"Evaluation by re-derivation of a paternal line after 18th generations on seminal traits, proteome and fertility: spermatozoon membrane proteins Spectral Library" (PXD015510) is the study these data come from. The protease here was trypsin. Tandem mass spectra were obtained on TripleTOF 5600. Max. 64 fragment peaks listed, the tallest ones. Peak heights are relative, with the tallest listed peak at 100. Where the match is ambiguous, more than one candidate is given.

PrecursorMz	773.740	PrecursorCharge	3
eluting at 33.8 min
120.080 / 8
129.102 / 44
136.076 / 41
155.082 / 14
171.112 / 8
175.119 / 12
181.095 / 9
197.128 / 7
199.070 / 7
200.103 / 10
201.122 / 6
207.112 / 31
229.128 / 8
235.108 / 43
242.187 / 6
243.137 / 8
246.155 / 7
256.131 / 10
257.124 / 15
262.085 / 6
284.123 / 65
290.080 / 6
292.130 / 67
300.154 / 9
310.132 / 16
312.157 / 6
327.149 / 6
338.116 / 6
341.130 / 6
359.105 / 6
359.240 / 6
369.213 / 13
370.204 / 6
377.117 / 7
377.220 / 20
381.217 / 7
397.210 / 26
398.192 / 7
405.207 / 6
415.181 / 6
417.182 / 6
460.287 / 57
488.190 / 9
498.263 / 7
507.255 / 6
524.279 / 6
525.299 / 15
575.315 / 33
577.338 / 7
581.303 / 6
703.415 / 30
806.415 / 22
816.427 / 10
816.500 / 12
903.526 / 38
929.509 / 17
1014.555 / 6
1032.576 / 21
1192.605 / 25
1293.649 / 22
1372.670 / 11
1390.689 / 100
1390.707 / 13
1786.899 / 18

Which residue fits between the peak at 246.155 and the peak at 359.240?
Peak-to-peak difference 113.085; matches leucine or isoleucine (L/I), residue mass 113.084.

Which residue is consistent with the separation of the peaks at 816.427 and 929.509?
gap=113.082; residue=leucine or isoleucine (L/I); residue mass=113.084

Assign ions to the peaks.
b3 (292.13), internal-PGE (284.12), y4 (460.29), b2 (235.11), imm Y (136.08), y8 (903.53), y5 (575.32), a2 (207.11), y6 (703.42), internal-PGEL (397.21), y10 (1192.61), y11 (1293.65), y9 (1032.58), a4 (377.22), y16 (1786.90), b9 (929.51), internal-PG (155.08), y12 (1390.71), y1 (175.12), y7 (816.50), y12-H2O (1372.67), b8 (816.43), internal-GEL (300.15), internal-GL (171.11), y2-NH3 (229.13), y2 (246.16), internal-LK (242.19), y3 (359.24), internal-C(cam)E (290.08), internal-TC(cam) (262.09), b4 (405.21), internal-SL (201.12), y18²⁺ (1014.56)

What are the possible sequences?
  YAGLKPGELPTC(cam)ESLKDTIAR | 99%